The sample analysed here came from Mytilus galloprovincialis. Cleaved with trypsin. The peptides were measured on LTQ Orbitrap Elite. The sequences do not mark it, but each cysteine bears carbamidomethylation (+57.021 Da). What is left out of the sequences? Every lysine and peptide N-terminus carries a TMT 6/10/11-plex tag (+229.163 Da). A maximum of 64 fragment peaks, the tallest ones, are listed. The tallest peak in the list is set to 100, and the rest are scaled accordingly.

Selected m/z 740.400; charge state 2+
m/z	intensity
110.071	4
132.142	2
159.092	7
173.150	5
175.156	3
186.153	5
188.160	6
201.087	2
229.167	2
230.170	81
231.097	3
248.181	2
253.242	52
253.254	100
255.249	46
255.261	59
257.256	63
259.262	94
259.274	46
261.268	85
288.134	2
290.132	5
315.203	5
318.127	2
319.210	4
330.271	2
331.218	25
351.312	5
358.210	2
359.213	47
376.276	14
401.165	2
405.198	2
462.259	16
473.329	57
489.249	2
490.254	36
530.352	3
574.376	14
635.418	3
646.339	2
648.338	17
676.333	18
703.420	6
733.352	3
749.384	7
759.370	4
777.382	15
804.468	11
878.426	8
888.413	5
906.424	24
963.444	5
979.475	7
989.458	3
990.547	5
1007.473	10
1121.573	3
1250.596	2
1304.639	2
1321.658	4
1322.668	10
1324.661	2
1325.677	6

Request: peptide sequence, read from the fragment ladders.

The 2+ precursor ion, m/z 740.400, has neutral mass 1478.785 Da.

Starting from water plus a proton (19.018), the y series reads from the C-terminus:
y1 376.276: +357.258 = K(+229.16)
y2 473.329: +97.053 = P
y3 574.376: +101.047 = T
y4 703.420: +129.044 = E
y5 804.468: +101.048 = T
y6 990.547: +186.079 = W
Last y ion to whole peptide (MH+): 489.25 = a gap that may be E + M, after taking off the terminal +229.16 (this step gives no order)

b series (read from the N-terminus; start 1.007, a proton):
b1 359.213: +358.206 = E with the terminal +229.16
b2 490.254: +131.041 = M
b3 676.333: +186.079 = W
b4 777.382: +101.049 = T
b5 906.424: +129.042 = E
b6 1007.473: +101.049 = T
Last b ion to MH+ minus water: 454.31 = a gap that may be K(+229.16) + P (this step gives no order)

For the matched peptide, EMWTETPK, the calculated mass is 1478.784 Da.

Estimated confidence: 99%
What each peak is: 376.28 = y1 | 473.33 = y2 | 574.38 = y3 | 703.42 = y4 | 804.47 = y5 | 990.55 = y6 | 359.21 = b1 | 490.25 = b2 | 676.33 = b3 | 777.38 = b4 | 906.42 = b5 | 1007.47 = b6 | 759.37 = b4-H2O | 888.41 = b5-H2O | 989.46 = b6-H2O | 331.22 = a1 | 462.26 = a2 | 648.34 = a3 | 749.38 = a4 | 878.43 = a5 | 979.48 = a6 | 159.09 = W immonium | 230.17 = whole tag